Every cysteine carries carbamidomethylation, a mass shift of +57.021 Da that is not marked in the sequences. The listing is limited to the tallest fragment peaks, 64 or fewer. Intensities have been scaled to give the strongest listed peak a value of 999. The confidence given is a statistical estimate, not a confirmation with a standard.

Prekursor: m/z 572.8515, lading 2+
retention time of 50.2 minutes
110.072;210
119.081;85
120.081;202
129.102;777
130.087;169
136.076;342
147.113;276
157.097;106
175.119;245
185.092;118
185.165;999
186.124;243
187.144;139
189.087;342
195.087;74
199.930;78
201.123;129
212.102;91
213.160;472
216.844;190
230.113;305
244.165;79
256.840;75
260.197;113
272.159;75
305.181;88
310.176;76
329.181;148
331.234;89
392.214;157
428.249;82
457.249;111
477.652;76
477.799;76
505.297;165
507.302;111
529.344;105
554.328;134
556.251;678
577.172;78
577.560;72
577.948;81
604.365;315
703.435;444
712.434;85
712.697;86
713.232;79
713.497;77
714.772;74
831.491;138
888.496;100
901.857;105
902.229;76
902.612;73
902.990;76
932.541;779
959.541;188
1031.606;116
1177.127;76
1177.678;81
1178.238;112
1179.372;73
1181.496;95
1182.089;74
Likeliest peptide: IVTQVVLSGTK (99%)
Modifications: none; Chemical formula: C51H93N13O16; Calculated monoisotopic mass: 1143.6863 Da; Precursor error: +1.9 ppm; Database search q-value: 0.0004; Observed mass: 1143.688 Da
Labelled peaks: {"185.165": "a2", "932.541": "y9", "129.102": "y1-H2O", "213.160": "b2", "703.435": "y7", "604.365": "y6", "147.113": "y1", "130.087": "y1-NH3", "505.297": "y5", "392.214": "y4", "329.181": "internal VTQ", "831.491": "y8", "1031.606": "y10", "507.302": "y10-H2O(2+)", "305.181": "y3", "428.249": "internal VTQV"}

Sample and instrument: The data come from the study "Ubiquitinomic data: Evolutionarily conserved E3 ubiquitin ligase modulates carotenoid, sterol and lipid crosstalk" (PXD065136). Taxon: Phaffia rhodozyma. Sample conditions: strain: CBS 6938; material: cells; time: 12 h culture; extract: K-ε-GG ubiquitin remnant peptide enrichment. enzyme=trypsin. Recorded with HCD fragmentation (instrument: Q Exactive HF-X).